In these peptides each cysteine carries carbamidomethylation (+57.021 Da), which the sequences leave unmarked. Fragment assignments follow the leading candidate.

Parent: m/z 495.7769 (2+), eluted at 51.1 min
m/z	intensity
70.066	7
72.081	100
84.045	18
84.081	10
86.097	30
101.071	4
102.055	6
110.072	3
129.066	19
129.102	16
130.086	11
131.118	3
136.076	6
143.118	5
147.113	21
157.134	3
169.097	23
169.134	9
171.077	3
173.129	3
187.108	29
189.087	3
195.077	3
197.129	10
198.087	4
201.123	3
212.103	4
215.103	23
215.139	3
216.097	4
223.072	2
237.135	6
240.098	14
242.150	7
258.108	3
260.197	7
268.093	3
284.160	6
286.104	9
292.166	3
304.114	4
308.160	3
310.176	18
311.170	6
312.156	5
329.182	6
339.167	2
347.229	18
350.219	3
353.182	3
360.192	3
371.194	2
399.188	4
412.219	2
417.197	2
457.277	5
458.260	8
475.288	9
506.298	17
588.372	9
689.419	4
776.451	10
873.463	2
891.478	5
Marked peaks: 72.081 (Imm-V), 86.097 (Imm-L/I), 187.108 (a2), 215.103 (b2), 147.113 (y1), 347.229 (y3), 84.045 (Imm-Q-NH3), 129.102 (y1-H2O), 130.086 (y1-NH3), 84.081 (Imm-K-NH3), 197.129 (TL-H2O internal), 776.451 (y7), 286.104 (DST-H2O internal), 588.372 (y5), 475.288 (y4), 458.260 (y4-NH3), 242.150 (LQ internal), 260.197 (y2), 311.170 (LQS-H2O internal), 329.182 (LQS internal), 891.478 (y8), 457.277 (y4-H2O), 101.071 (Imm-Q), 689.419 (y6), 198.087 (QS-H2O internal), 216.097 (QS internal), 304.114 (DST internal), 173.129 (SL-CO internal), 201.123 (SL internal), 189.087 (ST internal), 171.077 (ST-H2O internal), 215.139 (TL internal), 417.197 (DSTL internal), 873.463 (y8-H2O)
Call: VDSTLQSLK
Posterior probability: 0.99
Alternative assignments: none
Monoisotopic mass: 989.5393 Da | Error: -0.1 ppm | Share of listed intensity explained: 68% | Bonds covered: 8 of 8 | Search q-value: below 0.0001 | Protein: Septation ring formation regulator EzrA (ezrA, P64002) | Protein positions: 254-262 | Taxon: Staphylococcus aureus

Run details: Taxonomy: Staphylococcus aureus. Conditions of this sample: strain: SA191REV (sequence type 239); material: cells; medium: LB. The peptides result from digestion with trypsin. Acquisition instrument: Q Exactive HF.